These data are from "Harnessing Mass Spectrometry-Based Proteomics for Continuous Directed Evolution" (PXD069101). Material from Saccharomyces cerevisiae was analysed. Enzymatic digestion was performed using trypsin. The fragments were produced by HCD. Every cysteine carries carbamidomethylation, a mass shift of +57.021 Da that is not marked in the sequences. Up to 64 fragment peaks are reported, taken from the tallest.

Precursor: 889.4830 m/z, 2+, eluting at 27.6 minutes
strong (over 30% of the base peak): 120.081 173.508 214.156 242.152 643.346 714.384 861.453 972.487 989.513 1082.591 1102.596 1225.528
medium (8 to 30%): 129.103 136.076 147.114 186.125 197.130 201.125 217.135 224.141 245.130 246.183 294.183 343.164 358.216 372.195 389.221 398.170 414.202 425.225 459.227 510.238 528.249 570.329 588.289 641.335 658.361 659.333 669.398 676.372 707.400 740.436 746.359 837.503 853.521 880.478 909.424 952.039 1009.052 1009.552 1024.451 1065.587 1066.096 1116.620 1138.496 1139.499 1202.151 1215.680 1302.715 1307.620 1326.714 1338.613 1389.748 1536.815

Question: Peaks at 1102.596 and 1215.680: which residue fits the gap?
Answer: Observed 113.084, residue mass 113.084, matched to leucine or isoleucine (L/I).

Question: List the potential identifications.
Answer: QLFSSLIQFAPNADVK (prob. 99%)

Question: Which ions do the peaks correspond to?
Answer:
120.081,F immonium
129.103,y1-H2O
147.114,y1
201.125,internal-SL
214.156,a2
224.141,b2-H2O
242.152,b2
246.183,y2
372.195,b3-NH3
389.221,b3
398.170,internal-PNAD
459.227,b4-NH3
643.346,y6
658.361,b6-H2O
676.372,b6
714.384,y7
861.453,y8
880.478,precursor-H2O²⁺
972.487,y9-NH3
989.513,y9
1102.596,y10
1215.680,y11
1302.715,y12
1389.748,y13
1536.815,y14